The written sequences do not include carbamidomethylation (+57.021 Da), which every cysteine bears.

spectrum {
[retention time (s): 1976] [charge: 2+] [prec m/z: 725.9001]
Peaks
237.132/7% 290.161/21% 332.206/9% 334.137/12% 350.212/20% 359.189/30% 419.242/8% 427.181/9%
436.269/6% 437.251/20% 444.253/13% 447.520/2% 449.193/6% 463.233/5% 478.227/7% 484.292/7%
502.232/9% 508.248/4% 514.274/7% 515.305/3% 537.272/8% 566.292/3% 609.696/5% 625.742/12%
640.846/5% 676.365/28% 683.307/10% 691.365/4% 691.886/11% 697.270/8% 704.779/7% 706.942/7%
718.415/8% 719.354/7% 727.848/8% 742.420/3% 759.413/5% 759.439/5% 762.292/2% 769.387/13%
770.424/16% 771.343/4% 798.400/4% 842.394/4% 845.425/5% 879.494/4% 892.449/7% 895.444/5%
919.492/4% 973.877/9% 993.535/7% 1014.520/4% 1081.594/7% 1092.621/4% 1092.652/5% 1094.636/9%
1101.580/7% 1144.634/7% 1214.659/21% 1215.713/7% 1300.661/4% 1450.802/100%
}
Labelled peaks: 676.365 -> y13 2+, 1214.659 -> y12, 437.251 -> b4, 350.212 -> b3, 332.206 -> b3-H2O, 419.242 -> b4-H2O, 237.132 -> b2, 892.449 -> b9, 1101.580 -> y11, 759.413 -> y7
Call: VHLSPSAAEIDALK
Chance of being right: 0.90
Modified residues: none
Molecular formula: C64H107N17O21
Theoretical neutral mass: 1449.7827 Da
Error: +2.0 ppm
Backbone bonds with an ion: 6 of 13
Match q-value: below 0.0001
Protein match: DNA polymerase III subunit alpha (dnaE1, B8GWS6)
Protein positions: 1074-1087
Species: Caulobacter vibrioides
Residues whose order the peaks leave open: P5-A7, A8-E9, I10-K14

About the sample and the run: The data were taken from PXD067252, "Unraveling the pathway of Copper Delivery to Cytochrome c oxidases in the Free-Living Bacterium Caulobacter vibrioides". Sample organism: Caulobacter vibrioides NA1000. The sample: strain: NA1000; material: whole cells. The protein sample was treated with trypsin for digestion. Measurements were performed with timsTOF Pro as the instrument.